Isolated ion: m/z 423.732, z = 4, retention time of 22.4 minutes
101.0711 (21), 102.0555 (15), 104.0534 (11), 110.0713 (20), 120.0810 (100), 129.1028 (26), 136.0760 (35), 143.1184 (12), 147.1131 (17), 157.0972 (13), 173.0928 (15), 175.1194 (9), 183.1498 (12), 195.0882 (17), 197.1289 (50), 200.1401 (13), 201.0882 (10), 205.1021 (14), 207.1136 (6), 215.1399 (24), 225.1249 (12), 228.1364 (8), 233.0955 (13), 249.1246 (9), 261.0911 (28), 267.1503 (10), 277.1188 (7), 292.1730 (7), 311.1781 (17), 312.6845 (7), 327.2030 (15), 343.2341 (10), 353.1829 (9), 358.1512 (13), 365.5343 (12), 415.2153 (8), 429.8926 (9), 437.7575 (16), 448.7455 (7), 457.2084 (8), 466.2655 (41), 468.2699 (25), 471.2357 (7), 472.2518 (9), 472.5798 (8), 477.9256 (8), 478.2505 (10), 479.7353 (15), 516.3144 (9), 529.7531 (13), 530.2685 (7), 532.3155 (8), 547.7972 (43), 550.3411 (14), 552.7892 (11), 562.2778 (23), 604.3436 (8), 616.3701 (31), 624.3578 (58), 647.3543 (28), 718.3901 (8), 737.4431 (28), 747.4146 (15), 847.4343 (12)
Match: ELQNLYGHIGVGHVR
Estimated probability: 99%
Chemical formula: C75H118N24O21
Calculated monoisotopic mass: 1690.8903 Da
Bond coverage: 8 of 14
Organism: Methanococcus maripaludis
Residues the ladder does not order: E1-N4, G10-V11, G12-V14
Peak assignments:
624.3578: y6
547.7972: y10++
466.2655: y9++
136.0760: immonium Y
737.4431: y7
468.2699: y4
215.1399: a2
101.0711: immonium Q
110.0713: immonium H
311.1781: y9+++
437.7575: y8++
327.2030: internal IGVG
102.0555: a1
358.1512: internal YGH
225.1249: b2-H2O
365.5343: y10+++
353.1829: b3-H2O
175.1194: y1
604.3436: y11++
471.2357: internal LYGH
312.6845: y6++
292.1730: y8+++

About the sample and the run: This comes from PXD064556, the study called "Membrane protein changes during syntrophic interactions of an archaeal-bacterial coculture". The study's record names Nitratidesulfovibrio vulgaris str. Hildenborough and Methanococcus maripaludis S2. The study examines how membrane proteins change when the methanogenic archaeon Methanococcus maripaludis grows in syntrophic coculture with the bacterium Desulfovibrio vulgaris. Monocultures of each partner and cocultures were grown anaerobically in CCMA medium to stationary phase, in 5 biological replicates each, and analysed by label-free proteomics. Sample conditions: treatment: monoculture; material: whole cells; medium: CCMA medium, anaerobic, 37 °C; time: stationary phase. The enzyme used for digestion was trypsin. For these measurements the instrument was Orbitrap Exploris 480 and fragmentation was done by HCD.